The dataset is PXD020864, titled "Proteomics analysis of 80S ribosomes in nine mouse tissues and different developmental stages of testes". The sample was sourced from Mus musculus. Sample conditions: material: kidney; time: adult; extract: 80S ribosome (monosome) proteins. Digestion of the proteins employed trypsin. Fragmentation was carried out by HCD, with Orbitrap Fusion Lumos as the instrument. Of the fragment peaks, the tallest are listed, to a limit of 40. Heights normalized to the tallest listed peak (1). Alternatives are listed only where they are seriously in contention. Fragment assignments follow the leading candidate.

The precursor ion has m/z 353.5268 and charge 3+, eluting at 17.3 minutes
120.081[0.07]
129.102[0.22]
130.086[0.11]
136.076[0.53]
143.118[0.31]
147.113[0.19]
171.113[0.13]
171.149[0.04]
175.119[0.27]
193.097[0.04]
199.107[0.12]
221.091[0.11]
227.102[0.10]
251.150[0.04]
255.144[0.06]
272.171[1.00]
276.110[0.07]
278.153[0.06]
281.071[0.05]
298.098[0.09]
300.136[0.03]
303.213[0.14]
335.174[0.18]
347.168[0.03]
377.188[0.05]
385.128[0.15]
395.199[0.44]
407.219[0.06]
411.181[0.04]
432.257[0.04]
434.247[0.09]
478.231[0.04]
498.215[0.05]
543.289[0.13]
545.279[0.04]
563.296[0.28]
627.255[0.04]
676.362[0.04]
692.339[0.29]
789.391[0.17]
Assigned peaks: 175.12 [y1 +R], 303.21 [y2 +K], 432.26 [y3 +E], 563.30 [y4 +M], 692.34 [y5 +E], 789.39 [y6 +P], 395.20 [y6^2], 171.11 [b2 +AV], 143.12 [a2]
Match: AVVPEMEKR
Chance of being right: 99%
Modified residues: none
Precursor error: -0.4 ppm
Explained intensity: 35%
Bond coverage: 7 of 8
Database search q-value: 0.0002
Source protein: Dehydrogenase/reductase SDR family member 4 (Dhrs4, Q99LB2)
Residues: 152-160
Neutral mass: 1057.559 Da
Order taken from the database: A1-V2
Likely interfering peptide: SC[Carbamidomethyl]HLEVGMK, 3+, precursor 354.17. Ions: 147.11 [y1], 278.15 [y2], 335.17 [y3], 385.13 [b3], 498.22 [b4], 627.26 [b5]